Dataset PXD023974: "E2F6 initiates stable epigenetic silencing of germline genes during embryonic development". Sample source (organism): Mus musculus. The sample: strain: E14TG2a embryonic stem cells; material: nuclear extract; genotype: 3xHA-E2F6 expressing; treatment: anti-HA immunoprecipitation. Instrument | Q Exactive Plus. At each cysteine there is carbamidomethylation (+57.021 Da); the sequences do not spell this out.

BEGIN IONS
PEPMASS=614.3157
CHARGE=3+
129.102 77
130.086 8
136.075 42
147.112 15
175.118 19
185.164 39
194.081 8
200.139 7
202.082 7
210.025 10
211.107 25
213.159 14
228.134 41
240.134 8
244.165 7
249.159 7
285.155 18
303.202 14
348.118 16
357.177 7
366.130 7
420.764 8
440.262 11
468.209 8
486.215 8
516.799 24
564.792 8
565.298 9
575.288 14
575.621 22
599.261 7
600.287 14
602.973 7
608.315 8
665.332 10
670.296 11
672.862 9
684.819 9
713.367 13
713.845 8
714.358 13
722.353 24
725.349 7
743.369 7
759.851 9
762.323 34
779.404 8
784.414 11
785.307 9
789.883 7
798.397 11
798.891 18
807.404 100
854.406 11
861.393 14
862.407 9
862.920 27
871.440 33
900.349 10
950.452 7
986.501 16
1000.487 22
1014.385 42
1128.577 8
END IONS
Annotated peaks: 807.404 (y15++), 129.102 (y1-H2O+), 228.134 (b2+), 871.440 (y8+), 862.920 (y16-NH3++), 211.107 (b2-NH3+), 722.353 (y13++), 1000.487 (y9+), 285.155 (b3+), 798.891 (y15-NH3++), 147.112 (y1+), 303.202 (y3+), 600.287 (y5+), 713.367 (b7+), 714.358 (y13-NH3++ M+1), 784.414 (y7+), 854.406 (y8-NH3+), 440.262 (y4+), 665.332 (y12++), 565.298 (b11++ M+1), 130.086 (y1-NH3+), 713.845 (y13-NH3++), 1128.577 (b11+), 564.792 (b11++), 608.315 (parent-H2O+++), 468.209 (internal LCHG), 200.139 (a2+), 789.883 (b15-NH3++), 202.082 (internal NS)
Putative IDs: {"VQGINSNKESALCHGVK": "99%"}
Mods: only the fixed ones | Monoisotopic mass: 1839.9261 Da | Explained intensity: 54% | Cleavages seen: 13 of 16 | Protein's organism: Mus musculus | Measured neutral mass: 1839.925 Da